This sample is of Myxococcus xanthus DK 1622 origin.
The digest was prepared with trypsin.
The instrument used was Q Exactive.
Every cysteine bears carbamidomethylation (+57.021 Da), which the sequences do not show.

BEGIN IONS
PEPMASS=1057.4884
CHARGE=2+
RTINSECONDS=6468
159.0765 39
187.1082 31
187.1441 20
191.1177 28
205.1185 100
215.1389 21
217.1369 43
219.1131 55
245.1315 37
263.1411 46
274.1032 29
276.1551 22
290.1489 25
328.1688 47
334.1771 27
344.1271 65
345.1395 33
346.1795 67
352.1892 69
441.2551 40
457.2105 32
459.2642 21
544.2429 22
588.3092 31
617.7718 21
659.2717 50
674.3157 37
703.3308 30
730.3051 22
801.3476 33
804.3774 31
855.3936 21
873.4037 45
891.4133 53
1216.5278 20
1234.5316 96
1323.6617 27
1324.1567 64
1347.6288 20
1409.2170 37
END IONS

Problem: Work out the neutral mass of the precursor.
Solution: Neutral mass: 2112.962 Da; formula: (m/z − 1.00728) × 2.

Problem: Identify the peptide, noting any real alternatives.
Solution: MLTIEDTSPMDISDAAFASV 99%

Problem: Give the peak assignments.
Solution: [(205.12, "y2"), (1234.53, "b11"), (346.18, "b3"), (344.13, "internal-PMD"), (219.11, "internal-AF"), (891.41, "b8"), (659.27, "internal-PMDISD"), (328.17, "b3-18"), (873.40, "b8-18"), (217.14, "a2"), (441.26, "b4-18"), (159.08, "internal-AS"), (245.13, "b2"), (345.14, "internal-SDAA"), (457.21, "internal-PMDI"), (187.11, "y2-18"), (804.38, "b7"), (588.31, "b5"), (703.33, "b6"), (274.10, "internal-SDA"), (191.12, "internal-AF-28"), (290.15, "internal-AAF"), (544.24, "internal-PMDIS"), (276.16, "y3"), (459.26, "b4"), (215.14, "internal-LT"), (1347.63, "b12"), (1216.53, "b11-18"), (187.14, "internal-LT-28")]

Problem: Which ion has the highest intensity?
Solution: m/z 205.1185 is assigned as y2, that is, the last 2 residues (SV), charge 1+.

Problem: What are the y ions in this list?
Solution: y2 and y3.

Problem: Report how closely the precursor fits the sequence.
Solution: With a calculated m/z of 1057.4870, the error comes to +1.3 ppm.